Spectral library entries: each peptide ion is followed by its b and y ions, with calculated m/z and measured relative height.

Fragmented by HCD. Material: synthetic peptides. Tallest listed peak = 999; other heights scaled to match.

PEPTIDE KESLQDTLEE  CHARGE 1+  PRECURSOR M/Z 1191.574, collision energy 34
258.14 : 270 b2
277.10 : 90 y2
345.18 : 170 b3
390.19 : 50 y3
458.26 : 180 b4
491.23 : 30 y4
586.32 : 519 b5
701.35 : 999 b6
734.32 : 100 y6
802.39 : 460 b7
915.48 : 539 b8
1044.52 : 430 b9

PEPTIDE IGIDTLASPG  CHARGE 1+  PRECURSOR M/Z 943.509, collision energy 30
171.11 : 155 b2
173.09 : 238 y2
260.12 : 345 y3
284.20 : 178 b3
399.22 : 523 b4
500.27 : 999 b5
613.36 : 345 b6
684.39 : 190 b7
771.42 : 190 b8

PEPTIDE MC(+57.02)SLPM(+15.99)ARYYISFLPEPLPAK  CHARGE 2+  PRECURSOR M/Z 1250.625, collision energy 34
147.11 : 180 y1
218.15 : 140 y2
292.08 : 50 b2
315.20 : 999 y3
379.11 : 70 b3
428.29 : 40 y4
525.34 : 350 y5
645.28 : 10 b10^2
701.82 : 10 b11^2
745.34 : 20 b12^2
751.43 : 220 y7
864.52 : 30 y8
963.42 : 20 b8
1005.03 : 10 y17^2
1098.62 : 30 y10
1402.63 : 10 b11
1636.73 : 30 b13
1749.82 : 70 b14
1975.91 : 30 b16

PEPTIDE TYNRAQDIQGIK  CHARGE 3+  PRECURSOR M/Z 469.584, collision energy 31
147.11 : 130 y1
260.20 : 40 y2
265.12 : 50 b2
268.13 : 10 b4^2
317.22 : 100 y3
425.20 : 10 b7^2
445.28 : 50 y4
514.80 : 50 y9^2
535.26 : 10 b4
558.36 : 110 y5
571.82 : 999 y10^2
606.30 : 10 b5
653.35 : 490 y11^2
673.39 : 70 y6
801.45 : 20 y7
849.38 : 40 b7
872.48 : 20 y8